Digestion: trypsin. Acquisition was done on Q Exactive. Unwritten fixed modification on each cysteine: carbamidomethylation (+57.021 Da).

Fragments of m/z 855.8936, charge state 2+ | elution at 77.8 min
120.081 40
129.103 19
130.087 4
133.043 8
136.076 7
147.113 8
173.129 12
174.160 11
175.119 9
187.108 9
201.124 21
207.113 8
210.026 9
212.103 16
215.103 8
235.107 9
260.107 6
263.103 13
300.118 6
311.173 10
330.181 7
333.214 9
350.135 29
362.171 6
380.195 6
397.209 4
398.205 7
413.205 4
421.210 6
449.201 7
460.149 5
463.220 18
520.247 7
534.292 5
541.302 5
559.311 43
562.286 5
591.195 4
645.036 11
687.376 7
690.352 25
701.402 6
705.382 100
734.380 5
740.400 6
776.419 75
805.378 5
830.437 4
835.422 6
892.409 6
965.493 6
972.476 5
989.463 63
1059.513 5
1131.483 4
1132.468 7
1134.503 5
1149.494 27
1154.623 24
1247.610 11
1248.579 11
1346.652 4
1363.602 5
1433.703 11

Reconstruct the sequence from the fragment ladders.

For the precursor at m/z 855.8936 in charge state 2+, the neutral mass is 1709.773 Da.

y-ion ladder, read starting at the C-terminus, from H2O plus a proton (19.018):
y1 147.113: +128.095 = K
y3 333.214: +186.101 = a gap that could be S + V
y5 559.311: +226.097 = a gap that could be E + P
y6 690.352: +131.041 = M
y7 805.378: +115.026 = D
y8 892.409: +87.031 = S
y9 989.463: +97.054 = P
y10 1149.494: +160.031 = C(+57.02)
y12 1363.602: +214.108 = a gap that could be D + V
Gap from the last y ion to MH+: 347.18 = a stretch that the mass alone does not identify

b ions, from the N-terminus, starting at a proton (1.007):
b2 201.124: +200.117 = a gap that could be L/I + S, or T + V
b4 463.220: +262.096 = a gap that could be D + F, or M + M
b5 562.286: +99.066 = V

Across the two ladders, b 201.124 to the complement of y 1363.602: 147.06 = F
Across the two ladders, b 463.220 to the complement of y 1363.602: 115.03 = D

The steps fix [200.117]FDVCPSDM[226.097][186.101]K, where a mass stands for residues that they leave open.

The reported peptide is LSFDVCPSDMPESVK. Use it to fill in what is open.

200.117 = LS (calculated 200.116)
226.097 = PE (calculated 226.095)
186.101 = SV (calculated 186.100)
Whole peptide: calculated 1709.764 Da, measured 1709.773.

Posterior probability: 99%
Peaks accounted for: {"imm F": 120.081, "y1-H2O": 129.103, "y1-NH3": 130.087, "imm C(cam)": 133.043, "y1": 147.113, "a2": 173.129, "b2": 201.124, "PSD internal": 300.118, "b3-H2O": 330.181, "y3": 333.214, "SFD internal": 350.135, "FDV internal": 362.171, "PESV internal": 413.205, "SFDV internal": 449.201, "CPSD internal": 460.149, "b4": 463.220, "a5": 534.292, "y5-H2O": 541.302, "y5": 559.311, "b5": 562.286, "y6": 690.352, "y7": 805.378, "y8": 892.409, "y9": 989.463, "y10-H2O": 1131.483, "y10-NH3": 1132.468, "y10": 1149.494, "y12": 1363.602}